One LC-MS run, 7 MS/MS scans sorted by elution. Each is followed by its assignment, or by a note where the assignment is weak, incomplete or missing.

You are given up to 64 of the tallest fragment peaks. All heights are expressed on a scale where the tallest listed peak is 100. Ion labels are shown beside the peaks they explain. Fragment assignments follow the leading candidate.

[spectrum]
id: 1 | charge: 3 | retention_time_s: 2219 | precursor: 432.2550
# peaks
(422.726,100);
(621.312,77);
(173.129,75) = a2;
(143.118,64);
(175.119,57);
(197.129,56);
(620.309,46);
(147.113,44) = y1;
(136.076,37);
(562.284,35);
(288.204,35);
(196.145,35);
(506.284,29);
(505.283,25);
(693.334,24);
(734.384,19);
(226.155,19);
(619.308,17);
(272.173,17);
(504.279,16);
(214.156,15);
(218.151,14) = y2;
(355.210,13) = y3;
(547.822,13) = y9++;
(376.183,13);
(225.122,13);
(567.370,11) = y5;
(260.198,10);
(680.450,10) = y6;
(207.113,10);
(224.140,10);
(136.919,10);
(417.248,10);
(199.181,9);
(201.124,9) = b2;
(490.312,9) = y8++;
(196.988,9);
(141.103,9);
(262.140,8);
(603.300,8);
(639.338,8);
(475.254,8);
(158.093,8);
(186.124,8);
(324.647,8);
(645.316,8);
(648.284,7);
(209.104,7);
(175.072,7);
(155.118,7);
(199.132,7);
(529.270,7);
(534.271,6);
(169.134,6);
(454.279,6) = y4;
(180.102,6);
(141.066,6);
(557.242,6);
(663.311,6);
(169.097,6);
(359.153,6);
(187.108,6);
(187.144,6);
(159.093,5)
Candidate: TVDNK(cam)LLVHAK, probability 0.70

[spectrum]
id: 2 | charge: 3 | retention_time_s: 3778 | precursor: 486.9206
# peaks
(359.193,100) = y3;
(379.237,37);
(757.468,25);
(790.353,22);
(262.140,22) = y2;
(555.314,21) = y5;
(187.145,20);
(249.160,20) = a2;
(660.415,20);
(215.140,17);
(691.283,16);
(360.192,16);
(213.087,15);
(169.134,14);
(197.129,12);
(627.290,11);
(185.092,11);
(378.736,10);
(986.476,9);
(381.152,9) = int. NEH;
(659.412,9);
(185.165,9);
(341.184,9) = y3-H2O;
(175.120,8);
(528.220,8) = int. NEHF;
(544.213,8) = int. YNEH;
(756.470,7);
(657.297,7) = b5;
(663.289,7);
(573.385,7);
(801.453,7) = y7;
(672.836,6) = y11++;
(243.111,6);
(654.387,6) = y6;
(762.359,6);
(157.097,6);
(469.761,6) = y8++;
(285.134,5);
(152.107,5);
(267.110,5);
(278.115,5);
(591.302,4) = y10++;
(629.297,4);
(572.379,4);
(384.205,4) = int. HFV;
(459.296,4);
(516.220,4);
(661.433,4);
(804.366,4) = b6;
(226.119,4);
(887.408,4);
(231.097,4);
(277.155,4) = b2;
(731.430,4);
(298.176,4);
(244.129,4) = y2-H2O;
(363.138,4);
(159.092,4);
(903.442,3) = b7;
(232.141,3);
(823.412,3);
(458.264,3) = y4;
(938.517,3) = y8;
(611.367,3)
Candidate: IYNEHFVPVPDK via the M+1 peak, probability 0.99

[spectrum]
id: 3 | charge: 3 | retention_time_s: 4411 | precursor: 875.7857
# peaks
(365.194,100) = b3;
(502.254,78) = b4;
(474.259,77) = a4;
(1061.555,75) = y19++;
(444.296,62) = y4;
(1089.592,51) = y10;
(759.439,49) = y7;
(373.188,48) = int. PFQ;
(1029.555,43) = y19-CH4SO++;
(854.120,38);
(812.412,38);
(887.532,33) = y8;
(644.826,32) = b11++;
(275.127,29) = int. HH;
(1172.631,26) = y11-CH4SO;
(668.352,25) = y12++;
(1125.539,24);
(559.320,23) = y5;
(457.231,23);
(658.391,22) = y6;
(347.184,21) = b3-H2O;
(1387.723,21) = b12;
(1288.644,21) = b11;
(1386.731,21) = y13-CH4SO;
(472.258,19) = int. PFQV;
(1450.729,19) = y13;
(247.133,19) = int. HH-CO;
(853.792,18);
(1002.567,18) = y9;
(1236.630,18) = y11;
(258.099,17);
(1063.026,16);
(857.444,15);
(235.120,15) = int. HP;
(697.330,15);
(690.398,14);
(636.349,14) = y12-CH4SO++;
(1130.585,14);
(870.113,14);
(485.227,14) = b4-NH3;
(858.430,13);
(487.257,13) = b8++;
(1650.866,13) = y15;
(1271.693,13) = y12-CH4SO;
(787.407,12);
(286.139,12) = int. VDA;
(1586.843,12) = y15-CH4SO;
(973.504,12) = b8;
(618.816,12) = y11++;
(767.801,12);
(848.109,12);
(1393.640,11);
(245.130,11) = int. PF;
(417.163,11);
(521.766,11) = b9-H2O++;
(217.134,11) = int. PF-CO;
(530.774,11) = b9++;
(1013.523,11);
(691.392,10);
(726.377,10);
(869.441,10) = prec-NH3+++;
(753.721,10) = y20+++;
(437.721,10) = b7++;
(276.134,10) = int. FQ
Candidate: LNHHPFQVSIDVM(ox)SDKTVDAVVR via the M+2 peak, probability 0.99

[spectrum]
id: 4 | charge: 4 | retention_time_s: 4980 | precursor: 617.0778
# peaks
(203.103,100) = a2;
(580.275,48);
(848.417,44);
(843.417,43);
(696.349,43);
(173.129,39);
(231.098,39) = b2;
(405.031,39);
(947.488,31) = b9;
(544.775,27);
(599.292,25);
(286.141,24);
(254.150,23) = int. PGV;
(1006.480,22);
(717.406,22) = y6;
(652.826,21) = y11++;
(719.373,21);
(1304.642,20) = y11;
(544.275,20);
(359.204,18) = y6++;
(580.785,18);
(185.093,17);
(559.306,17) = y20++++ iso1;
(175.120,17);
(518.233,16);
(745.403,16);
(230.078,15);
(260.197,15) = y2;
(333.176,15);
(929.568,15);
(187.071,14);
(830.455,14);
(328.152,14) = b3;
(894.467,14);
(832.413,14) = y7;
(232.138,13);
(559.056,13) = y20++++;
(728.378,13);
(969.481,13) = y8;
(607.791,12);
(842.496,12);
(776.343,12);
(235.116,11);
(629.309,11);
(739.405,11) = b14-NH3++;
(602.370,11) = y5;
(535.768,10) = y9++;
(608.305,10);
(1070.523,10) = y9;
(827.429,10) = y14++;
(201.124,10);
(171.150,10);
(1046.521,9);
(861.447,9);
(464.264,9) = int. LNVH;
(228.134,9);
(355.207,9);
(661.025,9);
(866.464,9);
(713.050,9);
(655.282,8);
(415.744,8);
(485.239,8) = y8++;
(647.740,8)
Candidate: TEPGVLNVHIVPHTHDDVGWLK via the M+2 peak, probability 0.98

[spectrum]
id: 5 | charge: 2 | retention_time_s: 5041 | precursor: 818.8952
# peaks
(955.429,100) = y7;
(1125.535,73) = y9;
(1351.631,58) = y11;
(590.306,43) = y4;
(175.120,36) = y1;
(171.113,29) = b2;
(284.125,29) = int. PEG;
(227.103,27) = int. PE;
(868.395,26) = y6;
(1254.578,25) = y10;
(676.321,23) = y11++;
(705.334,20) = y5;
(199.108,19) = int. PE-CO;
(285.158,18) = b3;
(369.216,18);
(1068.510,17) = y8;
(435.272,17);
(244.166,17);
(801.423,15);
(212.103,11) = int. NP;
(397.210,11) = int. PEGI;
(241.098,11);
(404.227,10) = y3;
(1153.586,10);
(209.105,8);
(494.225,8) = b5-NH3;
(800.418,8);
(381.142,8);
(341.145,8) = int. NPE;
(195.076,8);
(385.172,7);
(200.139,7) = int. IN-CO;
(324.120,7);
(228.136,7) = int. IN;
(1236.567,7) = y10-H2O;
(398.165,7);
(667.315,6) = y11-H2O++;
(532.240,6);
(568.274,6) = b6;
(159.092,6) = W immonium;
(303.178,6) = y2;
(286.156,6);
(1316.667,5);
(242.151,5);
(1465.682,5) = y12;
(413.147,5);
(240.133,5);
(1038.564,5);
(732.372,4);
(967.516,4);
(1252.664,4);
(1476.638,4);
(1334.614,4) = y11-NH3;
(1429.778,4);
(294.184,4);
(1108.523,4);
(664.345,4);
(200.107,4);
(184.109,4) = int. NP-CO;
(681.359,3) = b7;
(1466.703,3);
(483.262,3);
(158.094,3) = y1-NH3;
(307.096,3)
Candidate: GINPEGISYDWTQR via the M+1 peak, probability 0.99

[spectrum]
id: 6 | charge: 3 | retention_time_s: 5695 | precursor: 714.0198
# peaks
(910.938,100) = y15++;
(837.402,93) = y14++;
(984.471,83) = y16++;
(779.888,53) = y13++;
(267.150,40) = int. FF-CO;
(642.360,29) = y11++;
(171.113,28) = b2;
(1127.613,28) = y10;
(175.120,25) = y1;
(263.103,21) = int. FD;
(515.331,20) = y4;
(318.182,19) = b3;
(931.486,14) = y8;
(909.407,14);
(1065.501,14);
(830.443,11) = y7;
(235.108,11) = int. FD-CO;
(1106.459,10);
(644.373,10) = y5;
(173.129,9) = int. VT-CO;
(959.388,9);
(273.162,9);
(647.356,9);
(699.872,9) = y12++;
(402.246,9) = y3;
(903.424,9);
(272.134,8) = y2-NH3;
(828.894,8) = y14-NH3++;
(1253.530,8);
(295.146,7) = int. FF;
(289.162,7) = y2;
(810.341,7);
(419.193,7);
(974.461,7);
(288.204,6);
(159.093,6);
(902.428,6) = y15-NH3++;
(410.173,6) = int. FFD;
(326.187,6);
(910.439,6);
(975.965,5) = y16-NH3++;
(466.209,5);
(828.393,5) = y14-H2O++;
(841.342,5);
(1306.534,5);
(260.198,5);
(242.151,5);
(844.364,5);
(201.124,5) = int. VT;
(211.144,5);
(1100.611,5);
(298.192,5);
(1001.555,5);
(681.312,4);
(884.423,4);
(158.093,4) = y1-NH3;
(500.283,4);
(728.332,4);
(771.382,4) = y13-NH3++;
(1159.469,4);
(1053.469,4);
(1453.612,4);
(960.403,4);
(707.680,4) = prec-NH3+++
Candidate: GIFFDC(cam)DRPVTDAELLNR via the M+2 peak, probability 0.99
From protein: Vitellogenin domain-containing protein (A0A8R2AMY0)
Protein positions: 899-916

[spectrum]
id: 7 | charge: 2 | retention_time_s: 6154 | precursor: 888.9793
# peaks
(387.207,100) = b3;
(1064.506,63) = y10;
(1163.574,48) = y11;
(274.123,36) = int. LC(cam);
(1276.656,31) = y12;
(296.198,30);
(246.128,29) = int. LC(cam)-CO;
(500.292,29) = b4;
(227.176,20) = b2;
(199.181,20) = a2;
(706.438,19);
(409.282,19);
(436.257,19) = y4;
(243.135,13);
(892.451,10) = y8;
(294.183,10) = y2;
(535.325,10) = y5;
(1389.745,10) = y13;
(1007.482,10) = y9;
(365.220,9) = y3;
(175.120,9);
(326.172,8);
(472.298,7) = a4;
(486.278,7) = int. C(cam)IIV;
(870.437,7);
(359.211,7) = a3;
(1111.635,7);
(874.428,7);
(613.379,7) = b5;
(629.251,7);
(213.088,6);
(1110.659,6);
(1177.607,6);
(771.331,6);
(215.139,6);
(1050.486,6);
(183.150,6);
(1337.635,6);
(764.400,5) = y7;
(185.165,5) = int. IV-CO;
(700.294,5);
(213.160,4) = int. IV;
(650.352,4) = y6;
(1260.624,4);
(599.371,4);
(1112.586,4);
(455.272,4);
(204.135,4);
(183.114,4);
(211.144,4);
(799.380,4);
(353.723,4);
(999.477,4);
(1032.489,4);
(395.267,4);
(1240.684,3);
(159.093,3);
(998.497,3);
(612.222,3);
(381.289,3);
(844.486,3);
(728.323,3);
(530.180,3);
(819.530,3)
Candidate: LLC(cam)IIVGDQNDVAAFK via the M+1 peak, probability 0.99

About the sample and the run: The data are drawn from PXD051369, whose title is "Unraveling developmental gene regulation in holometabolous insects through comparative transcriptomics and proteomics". The origin of the sample is Bombyx mori. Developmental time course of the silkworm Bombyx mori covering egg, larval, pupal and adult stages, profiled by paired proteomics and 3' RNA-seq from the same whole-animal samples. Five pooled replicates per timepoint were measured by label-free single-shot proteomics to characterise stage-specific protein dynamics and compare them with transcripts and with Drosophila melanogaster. Conditions of this sample: material: whole animal; time: pupa, day 3 post-pupation; stage: pupa. enzyme=trypsin. Data were collected with HCD fragmentation on Orbitrap Exploris 480.